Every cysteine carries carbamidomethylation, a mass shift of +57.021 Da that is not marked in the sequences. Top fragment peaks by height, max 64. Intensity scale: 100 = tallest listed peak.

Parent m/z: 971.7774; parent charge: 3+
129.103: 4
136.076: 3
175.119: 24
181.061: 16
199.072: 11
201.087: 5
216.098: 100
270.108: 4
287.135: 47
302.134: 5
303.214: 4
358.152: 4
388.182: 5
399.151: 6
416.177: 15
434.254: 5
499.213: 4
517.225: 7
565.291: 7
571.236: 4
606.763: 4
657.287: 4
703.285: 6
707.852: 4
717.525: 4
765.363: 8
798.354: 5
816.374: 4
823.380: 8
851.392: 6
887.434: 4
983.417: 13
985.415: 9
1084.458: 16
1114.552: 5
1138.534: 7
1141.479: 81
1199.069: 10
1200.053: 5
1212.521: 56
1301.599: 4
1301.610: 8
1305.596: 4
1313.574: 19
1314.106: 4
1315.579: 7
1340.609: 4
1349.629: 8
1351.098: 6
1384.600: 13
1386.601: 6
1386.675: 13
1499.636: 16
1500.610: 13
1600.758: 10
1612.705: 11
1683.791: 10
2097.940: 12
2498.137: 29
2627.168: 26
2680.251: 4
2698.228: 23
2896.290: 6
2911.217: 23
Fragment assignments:
y1 175.12
y2 303.21
y3 434.25
y4 565.29
y6 823.38
y7 983.42
y8 1084.46
y9 1141.48
y10 1212.52
y10^2 606.76
y11 1313.57
y11^2 657.29
y12 1384.60
b2 216.10
b3 287.14
b4 416.18
b5 517.23
b7 703.29
b8 816.37
b12 1301.61
b13^2 707.85
y24-17^2 1340.61
b2-17 199.07
b3-17 270.11
b4-17 399.15
b5-18 499.21
b16-17 1683.79
a4 388.18
AE internal 201.09
AET internal 302.13
GHY internal 358.15
imm(Y) 136.08
First choice: SQAETGEIKGHYLNATAGTCEEMMKR isolated at M+1
Estimated confidence: strong
Explained intensity: 62%
Backbone bonds with an ion: 19 of 25
Measured neutral mass: 2912.310 Da (M+1 peak)

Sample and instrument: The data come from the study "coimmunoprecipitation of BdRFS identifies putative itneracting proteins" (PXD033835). Organism: Brachypodium distachyon. Sample details: material: leaf; health: healthy; extract: co-immunoprecipitation eluate, in-gel trypsin digest. The protease here was trypsin. The mass spectrometer used for acquisition was Q Exactive HF. The peak lists were processed by MaxQuant, which moves fragments of known charge to their 1+ m/z.